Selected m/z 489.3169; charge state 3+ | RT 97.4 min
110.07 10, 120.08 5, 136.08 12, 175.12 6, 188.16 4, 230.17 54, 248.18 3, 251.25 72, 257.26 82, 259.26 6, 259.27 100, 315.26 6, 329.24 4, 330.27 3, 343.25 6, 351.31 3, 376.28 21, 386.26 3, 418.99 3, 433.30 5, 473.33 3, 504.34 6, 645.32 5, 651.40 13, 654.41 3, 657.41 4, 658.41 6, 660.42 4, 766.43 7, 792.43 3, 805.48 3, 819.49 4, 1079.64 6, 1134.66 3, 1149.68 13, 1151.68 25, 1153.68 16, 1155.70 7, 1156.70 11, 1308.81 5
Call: (+229.16)-LK(+229.16)DFAGK(+229.16) - 0.90
Modified residues: a TMT 6/10/11-plex tag on the N-terminus, a TMT 6/10/11-plex tag on K2 and a TMT 6/10/11-plex tag on K7; Molecular formula: C60[13C]12H119N12[15N]3O16; Monoisotopic mass: 1464.9273 Da; Intensity explained: 22%; Bonds covered: 6 of 6; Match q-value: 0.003; Order not shown by the fragments: none
Matched peaks: 120.08 (imm(F)) | 230.17 (intact tag) | 315.26 (a(1)) | 343.25 (b(1)) | 376.28 (y(1)) | 433.30 (y(2)) | 504.34 (y(3)) | 651.40 (y(4)) | 766.43 (y(5))

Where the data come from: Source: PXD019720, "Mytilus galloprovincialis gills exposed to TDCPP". Source organism: Mytilus galloprovincialis. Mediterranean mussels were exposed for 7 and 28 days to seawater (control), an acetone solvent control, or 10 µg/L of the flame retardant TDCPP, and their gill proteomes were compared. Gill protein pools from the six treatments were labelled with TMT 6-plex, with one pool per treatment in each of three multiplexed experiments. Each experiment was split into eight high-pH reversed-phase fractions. Sample details: run type: fraction series; material: gills; mixed conditions: control, solvent control (acetone) and TDCPP 10 µg/L at 7 and 28 days; extract: high pH reversed-phase peptide fraction; fraction: fraction 7. Cleaved with trypsin. These spectra were measured on LTQ Orbitrap Elite.